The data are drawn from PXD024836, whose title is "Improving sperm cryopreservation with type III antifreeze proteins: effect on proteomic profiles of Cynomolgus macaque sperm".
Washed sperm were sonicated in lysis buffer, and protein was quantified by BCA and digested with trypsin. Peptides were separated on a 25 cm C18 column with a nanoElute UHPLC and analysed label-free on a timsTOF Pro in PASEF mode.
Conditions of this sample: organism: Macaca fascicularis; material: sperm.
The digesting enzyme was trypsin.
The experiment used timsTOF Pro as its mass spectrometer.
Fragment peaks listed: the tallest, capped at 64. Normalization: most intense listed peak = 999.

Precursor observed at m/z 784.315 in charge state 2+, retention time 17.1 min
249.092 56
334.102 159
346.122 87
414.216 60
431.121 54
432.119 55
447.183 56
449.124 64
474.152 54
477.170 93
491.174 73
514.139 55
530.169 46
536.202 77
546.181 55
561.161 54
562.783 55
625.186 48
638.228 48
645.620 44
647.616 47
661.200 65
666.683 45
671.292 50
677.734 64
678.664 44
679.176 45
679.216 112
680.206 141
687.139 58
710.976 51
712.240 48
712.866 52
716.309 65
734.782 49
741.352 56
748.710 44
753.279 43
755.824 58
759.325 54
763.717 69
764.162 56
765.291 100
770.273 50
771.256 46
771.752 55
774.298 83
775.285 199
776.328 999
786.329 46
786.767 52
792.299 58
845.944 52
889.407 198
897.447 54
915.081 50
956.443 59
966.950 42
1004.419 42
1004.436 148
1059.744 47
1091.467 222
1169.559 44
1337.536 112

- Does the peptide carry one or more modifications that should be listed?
  Yes. The peptide carries the following: carbamidomethylation on C9.

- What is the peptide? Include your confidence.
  {"TEDMSDLPC(cam)ESQR": "confident, 99%"}

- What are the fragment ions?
  334.10 -> internal DMS; 346.12 -> b3; 447.18 -> internal MSDL; 546.18 -> b5-H2O; 661.20 -> b6-H2O; 679.22 -> b6; 776.33 -> y6; 792.30 -> b7; 889.41 -> y7; 1004.44 -> y8; 1091.47 -> y9; 1337.54 -> y11

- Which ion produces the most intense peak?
  The peak at m/z 776.328 is the ion y6, which here means the last 6 residues (PCESQR), charge 1+.

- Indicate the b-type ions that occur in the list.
  b3, b6 and b7.

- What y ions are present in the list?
  y6, y7, y8, y9 and y11.

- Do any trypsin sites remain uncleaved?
  The peptide contains none.